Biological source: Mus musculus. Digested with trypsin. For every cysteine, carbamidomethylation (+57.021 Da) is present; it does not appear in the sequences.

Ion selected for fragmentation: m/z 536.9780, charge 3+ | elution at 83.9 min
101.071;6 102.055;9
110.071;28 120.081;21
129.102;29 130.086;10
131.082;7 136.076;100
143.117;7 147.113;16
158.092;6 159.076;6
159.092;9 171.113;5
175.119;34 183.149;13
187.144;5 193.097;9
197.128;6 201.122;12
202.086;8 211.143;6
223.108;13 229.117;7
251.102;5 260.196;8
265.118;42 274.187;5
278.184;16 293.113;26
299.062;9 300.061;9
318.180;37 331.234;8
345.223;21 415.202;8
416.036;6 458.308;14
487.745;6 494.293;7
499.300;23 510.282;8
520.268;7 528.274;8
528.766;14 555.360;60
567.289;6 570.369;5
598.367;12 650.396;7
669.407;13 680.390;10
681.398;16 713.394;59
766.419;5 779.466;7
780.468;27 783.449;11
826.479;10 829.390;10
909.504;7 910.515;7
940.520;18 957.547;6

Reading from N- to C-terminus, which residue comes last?
That is arginine (R).

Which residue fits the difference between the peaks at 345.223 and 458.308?
They sit 113.085 apart, and that matches leucine or isoleucine (L/I) (residue mass 113.084).

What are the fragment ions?
175.119 (y1 +R) | 274.187 (y2 +V) | 345.223 (y3 +A) | 458.308 (y4 +I) | 555.360 (y5 +P) | 278.184 (y5^2) | 669.407 (y6 +N) | 783.449 (y7 +N) | 499.300 (b4) | 598.367 (b5 +V) | 713.394 (b6 +D) | 826.479 (b7 +L) | 940.520 (b8 +N) | 158.092 (y1-NH3) | 766.419 (y7-NH3) | 570.369 (a5) | 101.071 (Q immonium)

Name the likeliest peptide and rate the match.
RLTQVDLNNPIAVR
Confidence in the match: confident, 99%
Other contenders: none found

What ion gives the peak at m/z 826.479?
The annotation at m/z 826.479 is b7, which stands for the first 7 residues (RLTQVDL), charge 1+.